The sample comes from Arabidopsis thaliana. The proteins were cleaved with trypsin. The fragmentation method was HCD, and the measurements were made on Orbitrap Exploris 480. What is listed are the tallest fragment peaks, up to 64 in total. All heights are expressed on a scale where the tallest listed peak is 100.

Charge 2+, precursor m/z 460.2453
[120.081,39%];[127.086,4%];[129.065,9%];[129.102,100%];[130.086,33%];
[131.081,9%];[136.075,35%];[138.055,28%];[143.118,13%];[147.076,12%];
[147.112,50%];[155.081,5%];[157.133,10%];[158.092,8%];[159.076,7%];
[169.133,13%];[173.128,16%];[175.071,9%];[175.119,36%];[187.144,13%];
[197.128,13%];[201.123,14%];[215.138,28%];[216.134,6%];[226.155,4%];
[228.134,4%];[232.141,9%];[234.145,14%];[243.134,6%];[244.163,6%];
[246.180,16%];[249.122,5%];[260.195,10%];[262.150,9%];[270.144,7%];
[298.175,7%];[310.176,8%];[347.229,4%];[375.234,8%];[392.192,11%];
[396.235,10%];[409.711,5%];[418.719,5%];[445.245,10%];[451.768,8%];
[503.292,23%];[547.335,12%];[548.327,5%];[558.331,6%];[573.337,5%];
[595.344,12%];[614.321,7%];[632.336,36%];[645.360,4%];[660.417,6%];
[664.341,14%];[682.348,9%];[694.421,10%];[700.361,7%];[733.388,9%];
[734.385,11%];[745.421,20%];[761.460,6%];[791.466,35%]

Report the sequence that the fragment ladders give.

Precursor neutral mass is 918.476 Da (m/z 460.2453, charge state 2+).

With water plus a proton (19.018) as the starting point, the y ladder from the C-terminus reads:
y1 175.119: +156.101 = R
y2 262.150: +87.031 = S
y3 375.234: +113.084 = L/I
y4 503.292: +128.058 = Q
y5 632.336: +129.044 = E
y6 745.421: +113.085 = L/I
Subtracting the last y ion from MH+: 174.06 = possibly A + C, or S + S

Reading, N- to C-terminus: <174.06>LEQLSR (unresolved stretches are given as masses). L = Leu or Ile.

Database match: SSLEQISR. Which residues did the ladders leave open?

Gap 174.06 -> SS (174.064)
Peptide mass: 918.477 Da (calculated).

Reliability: 99%
Fragment assignments:
mz,ion
632.336,y(5)+
175.119,y(1)+
503.292,y(4)+
745.421,y(6)+
147.076,a(2)+
175.071,b(2)+
262.150,y(2)+
158.092,y(1)-NH3+
375.234,y(3)+
270.144,b(3)-H2O+
614.321,y(5)-H2O+